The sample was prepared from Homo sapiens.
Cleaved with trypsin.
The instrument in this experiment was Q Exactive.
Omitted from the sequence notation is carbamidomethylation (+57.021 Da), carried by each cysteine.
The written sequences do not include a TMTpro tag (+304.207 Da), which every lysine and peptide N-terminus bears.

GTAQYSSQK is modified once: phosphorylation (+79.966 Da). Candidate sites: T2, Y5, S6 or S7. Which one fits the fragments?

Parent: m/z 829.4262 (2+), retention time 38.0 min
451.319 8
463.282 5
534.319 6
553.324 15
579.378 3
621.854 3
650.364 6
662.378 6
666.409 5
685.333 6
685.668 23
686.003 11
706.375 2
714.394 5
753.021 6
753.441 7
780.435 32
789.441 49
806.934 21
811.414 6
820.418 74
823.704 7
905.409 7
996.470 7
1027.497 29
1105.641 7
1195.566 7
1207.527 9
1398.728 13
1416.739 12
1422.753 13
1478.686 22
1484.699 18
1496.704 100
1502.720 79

ion(s): y4 at 753.441 and b5 at 905.409 | fits: Y5 | does not fit: S6. A modification at Y5 accounts for y3 at 666.409, y4 at 753.441 and b5 at 905.409, whereas one at S7 does not. The modification must be on Y5, not on T2, to fit b4 at 662.378, y5 at 996.470 and y7 at 1195.566. So it is Y5: GTAQY(ph)SSQK.

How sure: 0.99
Fragment annotation: y1 451.32, b2 463.28, b3 534.32, y2 579.38, b4 662.38, y3 666.41, y4 753.44, p-H3PO4++ 780.44, p-H2O++ 820.42, b5 905.41, y5 996.47, y7 1195.57, b8 1207.53